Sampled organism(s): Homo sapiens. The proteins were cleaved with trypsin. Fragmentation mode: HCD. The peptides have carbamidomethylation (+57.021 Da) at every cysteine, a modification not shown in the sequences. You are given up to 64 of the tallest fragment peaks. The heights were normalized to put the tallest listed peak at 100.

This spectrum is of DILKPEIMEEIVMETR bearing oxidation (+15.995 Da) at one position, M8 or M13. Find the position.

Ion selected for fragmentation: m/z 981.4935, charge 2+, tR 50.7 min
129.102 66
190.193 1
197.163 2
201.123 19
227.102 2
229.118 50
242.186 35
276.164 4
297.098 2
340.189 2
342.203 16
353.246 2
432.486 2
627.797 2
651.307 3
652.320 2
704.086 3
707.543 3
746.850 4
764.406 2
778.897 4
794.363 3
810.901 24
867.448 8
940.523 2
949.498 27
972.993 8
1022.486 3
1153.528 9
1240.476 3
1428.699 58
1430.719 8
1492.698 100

Position of the modification: M13. Written out: DILKPEIMEEIVM(+15.99)ETR. The assignment to M13 agrees with y5 at 651.307, b8 at 940.523 and y8 at 1022.486, while the assignment to M8 does not.

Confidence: fairly confident, 90%
Fragment assignments:
201.123,a2
227.102,internal PE
229.118,b2
242.186,internal LK
276.164,y2
340.189,internal PEI
342.203,b3
651.307,y5
746.850,y12++
764.406,y6
778.897,y13-CH4SO++
810.901,y13++
867.448,y14++
940.523,b8
949.498,parent-CH4SO++
972.993,parent-NH3++
1022.486,y8
1153.528,y9
1428.699,y12-CH4SO
1492.698,y12